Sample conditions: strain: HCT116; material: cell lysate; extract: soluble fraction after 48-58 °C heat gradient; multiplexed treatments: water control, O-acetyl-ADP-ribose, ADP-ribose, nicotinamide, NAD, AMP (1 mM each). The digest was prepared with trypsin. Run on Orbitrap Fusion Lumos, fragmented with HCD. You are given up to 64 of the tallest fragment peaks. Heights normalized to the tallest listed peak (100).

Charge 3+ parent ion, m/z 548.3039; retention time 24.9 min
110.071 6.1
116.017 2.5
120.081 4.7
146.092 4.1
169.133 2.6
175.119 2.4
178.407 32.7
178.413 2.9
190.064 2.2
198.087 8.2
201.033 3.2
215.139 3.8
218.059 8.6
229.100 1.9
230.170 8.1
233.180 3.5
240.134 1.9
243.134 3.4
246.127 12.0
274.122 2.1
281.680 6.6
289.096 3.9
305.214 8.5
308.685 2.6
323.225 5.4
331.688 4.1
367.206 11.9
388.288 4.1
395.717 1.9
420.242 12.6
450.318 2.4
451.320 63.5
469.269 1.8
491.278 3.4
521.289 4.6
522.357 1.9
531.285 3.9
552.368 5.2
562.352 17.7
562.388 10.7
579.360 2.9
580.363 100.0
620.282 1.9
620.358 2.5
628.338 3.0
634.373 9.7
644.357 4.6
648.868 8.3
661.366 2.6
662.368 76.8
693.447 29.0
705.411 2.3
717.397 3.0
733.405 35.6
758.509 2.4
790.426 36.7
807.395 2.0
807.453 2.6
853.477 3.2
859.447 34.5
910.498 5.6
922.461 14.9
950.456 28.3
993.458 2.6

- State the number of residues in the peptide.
  A total of 9 residues.

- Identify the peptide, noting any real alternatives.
  (tmtpro)-DEIAGC(cam)IEK(tmtpro) (0.99)

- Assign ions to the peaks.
  580.363 is y2 | 662.368 is b3 | 451.320 is y1 | 790.426 is b5 | 733.405 is b4 | 693.447 is y3 | 950.456 is b6 | 562.352 is y2-H2O | 922.461 is a6 | 420.242 is b1 | 246.127 is int(C(cam)I-CO) | 634.373 is a3 | 218.059 is int(GC(cam)) | 305.214 is tag ion | 281.680 is y2-H2O^2 | 910.498 is y5 | 644.357 is b3-H2O | 521.289 is a2 | 289.096 is int(AGC(cam)) | 215.139 is int(EI-CO) | 243.134 is int(EI) | 853.477 is y4 | 705.411 is a4 | 190.064 is int(GC(cam)-CO) | 274.122 is int(C(cam)I)

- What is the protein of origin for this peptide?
  26S proteasome non-ATPase regulatory subunit 8 (PSMD8, P48556), residues 269 to 277.